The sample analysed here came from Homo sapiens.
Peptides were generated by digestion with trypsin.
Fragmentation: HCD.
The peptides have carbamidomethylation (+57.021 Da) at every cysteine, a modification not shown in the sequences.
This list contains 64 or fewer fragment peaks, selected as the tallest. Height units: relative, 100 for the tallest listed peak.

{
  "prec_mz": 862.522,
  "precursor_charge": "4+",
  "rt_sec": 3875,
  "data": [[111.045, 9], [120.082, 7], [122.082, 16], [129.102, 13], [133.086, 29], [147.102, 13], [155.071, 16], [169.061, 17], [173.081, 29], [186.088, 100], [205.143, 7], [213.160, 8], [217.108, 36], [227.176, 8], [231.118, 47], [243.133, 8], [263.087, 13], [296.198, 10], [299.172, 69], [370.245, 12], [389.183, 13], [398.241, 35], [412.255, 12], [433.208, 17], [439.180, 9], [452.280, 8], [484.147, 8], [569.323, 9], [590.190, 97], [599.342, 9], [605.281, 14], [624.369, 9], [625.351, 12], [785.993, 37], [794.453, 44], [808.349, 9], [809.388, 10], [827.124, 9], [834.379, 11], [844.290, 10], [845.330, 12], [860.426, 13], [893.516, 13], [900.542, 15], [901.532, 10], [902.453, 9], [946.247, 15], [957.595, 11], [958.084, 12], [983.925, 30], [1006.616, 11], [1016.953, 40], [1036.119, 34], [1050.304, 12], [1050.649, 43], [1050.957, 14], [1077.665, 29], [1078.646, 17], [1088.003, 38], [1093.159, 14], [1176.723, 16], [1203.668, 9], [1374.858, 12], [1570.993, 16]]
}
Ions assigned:
m/z 186.088: b2
m/z 299.172: b3
m/z 794.453: y7
m/z 1016.953: y29^3
m/z 785.993: y15^2
m/z 398.241: b4
m/z 1036.119: y20^2
m/z 983.925: y28^3
m/z 169.061: b2-17
m/z 1176.723: y11
m/z 1570.993: y15
m/z 900.542: y17^2
m/z 893.516: y8
m/z 129.102: y1-18
m/z 1374.858: y13
m/z 370.245: a4
m/z 1006.616: y9
m/z 296.198: int(PVV)
Candidate sequences:
1) GQLVVNPEALKILSAITQPVVVVAIVGLYRTGK picked at isotope +1: 0.90
Elemental formula: C159H273N41O43
Source protein: Guanylate-binding protein 2 (GBP2, P32456)
Position in protein: 19-51
Protein's organism: Homo sapiens